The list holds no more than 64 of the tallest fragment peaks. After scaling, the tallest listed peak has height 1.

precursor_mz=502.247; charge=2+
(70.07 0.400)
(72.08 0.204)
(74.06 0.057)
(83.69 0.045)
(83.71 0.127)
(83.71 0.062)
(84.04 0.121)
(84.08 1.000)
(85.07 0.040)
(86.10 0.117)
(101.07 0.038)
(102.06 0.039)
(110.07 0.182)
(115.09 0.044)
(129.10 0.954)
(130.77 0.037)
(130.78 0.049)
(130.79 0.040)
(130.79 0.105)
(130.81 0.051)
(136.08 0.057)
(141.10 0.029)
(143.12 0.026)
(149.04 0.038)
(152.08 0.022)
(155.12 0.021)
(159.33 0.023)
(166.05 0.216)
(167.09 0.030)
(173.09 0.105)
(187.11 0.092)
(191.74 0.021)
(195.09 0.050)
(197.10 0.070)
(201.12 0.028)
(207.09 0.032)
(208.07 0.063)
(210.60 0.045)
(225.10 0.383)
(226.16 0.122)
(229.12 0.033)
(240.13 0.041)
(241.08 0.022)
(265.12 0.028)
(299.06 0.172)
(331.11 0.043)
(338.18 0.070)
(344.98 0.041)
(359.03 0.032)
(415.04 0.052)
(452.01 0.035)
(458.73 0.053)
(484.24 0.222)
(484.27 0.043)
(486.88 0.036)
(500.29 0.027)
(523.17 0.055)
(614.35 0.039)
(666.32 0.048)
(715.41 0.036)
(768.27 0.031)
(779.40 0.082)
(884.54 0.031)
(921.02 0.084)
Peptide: SHLDKASVM[Oxidation] - very strong
Modified residues: oxidation on M9
Formula: C41H70N12O15S
Monoisotopic mass: 1002.4804 Da
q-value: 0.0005
From protein: Hypoxia-inducible factor 1-alpha (HIF1A, Q16665)
Observed mass: 1002.479 Da
Order taken from the database: D4-S7
Ion assignments:
166.05,y1
265.12,y2
666.32,y6
779.40,y7
458.73,y8++
225.10,b2
338.18,b3
102.06,y1-CH4SO
201.12,y2-CH4SO
207.09,b2-H2O
197.10,a2
72.08,V immonium
84.08,K-NH3 immonium
86.10,L/I immonium
110.07,H immonium

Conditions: Species sampled: Homo sapiens. Sample details: material: leukemic blasts; clinical group: acute myeloid leukemia; extract: MHC class I peptides. There was no protease digestion in this experiment. Measurements were performed with Q Exactive HF as the instrument.